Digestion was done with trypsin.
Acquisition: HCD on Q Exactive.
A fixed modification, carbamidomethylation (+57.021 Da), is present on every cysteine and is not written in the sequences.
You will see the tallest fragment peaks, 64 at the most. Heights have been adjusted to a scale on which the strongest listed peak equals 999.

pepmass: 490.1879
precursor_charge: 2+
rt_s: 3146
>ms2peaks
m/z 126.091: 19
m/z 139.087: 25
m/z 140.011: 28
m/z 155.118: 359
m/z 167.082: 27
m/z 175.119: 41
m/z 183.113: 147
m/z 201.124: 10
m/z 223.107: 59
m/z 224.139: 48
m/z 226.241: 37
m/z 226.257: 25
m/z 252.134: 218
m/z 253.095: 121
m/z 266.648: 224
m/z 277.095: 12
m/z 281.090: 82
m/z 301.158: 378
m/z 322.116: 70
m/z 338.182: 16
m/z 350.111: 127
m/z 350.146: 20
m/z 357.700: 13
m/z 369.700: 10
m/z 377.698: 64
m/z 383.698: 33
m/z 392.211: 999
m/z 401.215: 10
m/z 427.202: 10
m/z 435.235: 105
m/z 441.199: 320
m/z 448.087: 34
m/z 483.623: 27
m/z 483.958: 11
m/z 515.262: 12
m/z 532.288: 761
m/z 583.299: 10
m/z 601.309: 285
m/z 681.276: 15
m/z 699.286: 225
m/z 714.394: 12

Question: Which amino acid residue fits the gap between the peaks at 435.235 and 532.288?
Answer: Gap 97.053: proline (P), residue mass 97.053.

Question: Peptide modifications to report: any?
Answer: Yes, the peptide is modified: phosphorylation on S1 and phosphorylation on S3.

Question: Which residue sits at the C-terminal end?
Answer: R = arginine.

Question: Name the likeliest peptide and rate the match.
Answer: S(ph)LS(ph)PPYR
Reliability: 99%
Next best: none close

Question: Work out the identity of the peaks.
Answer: 140.011 [a1]; 175.119 [y1]; 183.113 [b2-98]; 253.095 [a2]; 266.648 [y4^2+]; 281.090 [b2]; 301.158 [y5-98^2+]; 338.182 [y2]; 350.111 [b3-98]; 350.146 [y5^2+]; 357.700 [y6-98^2+]; 435.235 [y3]; 441.199 [p-98^2+]; 448.087 [b3]; 515.262 [y4-17]; 532.288 [y4]; 601.309 [y5-98]; 681.276 [y5-18]; 699.286 [y5]; 714.394 [y6-98]

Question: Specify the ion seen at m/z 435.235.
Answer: m/z 435.235 = y3; the last 3 residues (PYR), charge 1+.